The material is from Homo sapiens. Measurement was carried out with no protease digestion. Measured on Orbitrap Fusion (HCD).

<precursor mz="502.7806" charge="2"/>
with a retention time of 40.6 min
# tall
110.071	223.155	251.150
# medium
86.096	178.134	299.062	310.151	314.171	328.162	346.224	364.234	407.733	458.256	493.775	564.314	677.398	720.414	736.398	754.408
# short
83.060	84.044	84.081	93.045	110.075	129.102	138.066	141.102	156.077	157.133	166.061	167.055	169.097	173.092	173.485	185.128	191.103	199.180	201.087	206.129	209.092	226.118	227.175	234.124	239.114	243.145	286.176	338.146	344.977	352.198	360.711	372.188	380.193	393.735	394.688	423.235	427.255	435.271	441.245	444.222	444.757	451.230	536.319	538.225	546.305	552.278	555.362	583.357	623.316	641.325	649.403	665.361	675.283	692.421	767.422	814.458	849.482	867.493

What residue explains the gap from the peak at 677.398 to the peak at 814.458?
The residue mass of histidine (H) is 137.059, which matches the gap of 137.060.

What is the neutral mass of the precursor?
Computed: 1003.547 Da. Method: (m/z − 1.00728) × 2.

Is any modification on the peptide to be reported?
No modification to report.

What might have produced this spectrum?
HLIAEIHTA, 0.99

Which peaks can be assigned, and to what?
E-H2O immonium 84.044
L/I immonium 86.096
H immonium 110.071
int(IA-CO) 157.133
y2-H2O 173.092
int(IA) 185.128
y2 191.103
int(LI-CO) 199.180
int(AE) 201.087
a2 223.155
int(LI) 227.175
int(HT) 239.114
b2 251.150
y3-H2O 310.151
int(IAE) 314.171
y3 328.162
b3-H2O 346.224
int(IHT) 352.198
b3 364.234
int(EIH) 380.193
b7 2+ 407.733
y4-H2O 423.235
int(LIAE) 427.255
b4 435.271
y4 441.245
int(AEIH) 451.230
b8 2+ 458.256
parent-H2O 2+ 493.775
a5 536.319
b5-H2O 546.305
y5-H2O 552.278
b5 564.314
y6-H2O 623.316
y6 641.325
a6 649.403
b6 677.398
y7-H2O 736.398
y7 754.408
b7 814.458
y8-H2O 849.482
y8 867.493

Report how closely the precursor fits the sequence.
Error in ppm: +1.6 (calculated m/z 502.7798).

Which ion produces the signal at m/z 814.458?
Peak at m/z 814.458, assigned b7: the first 7 residues (HLIAEIH), charge 1+.

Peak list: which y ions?
y2, y3, y4, y6, y7 and y8.

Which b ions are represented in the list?
b2, b3, b4, b5, b6, b7 and b8.